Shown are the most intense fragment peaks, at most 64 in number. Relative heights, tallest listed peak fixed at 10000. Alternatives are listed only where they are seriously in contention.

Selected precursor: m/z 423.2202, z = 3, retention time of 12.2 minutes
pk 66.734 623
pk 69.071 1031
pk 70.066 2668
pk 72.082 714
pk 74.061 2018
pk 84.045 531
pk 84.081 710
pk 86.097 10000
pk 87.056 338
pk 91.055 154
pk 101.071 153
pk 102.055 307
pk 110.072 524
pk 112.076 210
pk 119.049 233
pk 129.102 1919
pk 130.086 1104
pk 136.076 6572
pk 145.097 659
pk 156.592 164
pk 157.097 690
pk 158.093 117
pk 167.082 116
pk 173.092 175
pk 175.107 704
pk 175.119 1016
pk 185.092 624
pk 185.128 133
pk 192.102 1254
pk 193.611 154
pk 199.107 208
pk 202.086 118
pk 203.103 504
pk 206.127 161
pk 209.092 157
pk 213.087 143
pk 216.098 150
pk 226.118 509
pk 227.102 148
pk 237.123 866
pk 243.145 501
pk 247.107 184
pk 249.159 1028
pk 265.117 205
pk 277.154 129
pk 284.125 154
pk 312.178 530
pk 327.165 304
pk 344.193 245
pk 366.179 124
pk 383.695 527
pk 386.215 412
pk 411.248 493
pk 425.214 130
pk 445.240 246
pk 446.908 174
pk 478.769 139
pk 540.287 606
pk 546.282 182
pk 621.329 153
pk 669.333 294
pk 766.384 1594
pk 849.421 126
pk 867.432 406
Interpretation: IPYAGYWQAAK (prob. 0.65)
Peaks accounted for: y1++ at 74.061, y3++ at 145.097, y6 at 766.384, y6++ at 383.695, b4 at 445.240, y1-H2O at 129.102, y1-NH3 at 130.086, imm. P at 70.066, imm. Q-NH3 at 84.045, imm. K-NH3 at 84.081, imm. L/I at 86.097, imm. Q at 101.071, imm. Y at 136.076

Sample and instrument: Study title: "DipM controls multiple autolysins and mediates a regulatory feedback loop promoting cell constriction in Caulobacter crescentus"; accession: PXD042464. This one is from Caulobacter vibrioides. Conditions of this sample: strain: NA1000 derivative; material: cells; extract: anti-FLAG co-immunoprecipitation after formaldehyde crosslinking. Peptides were produced with trypsin as the protease. Fragmentation was carried out by HCD, with Q Exactive Plus as the instrument.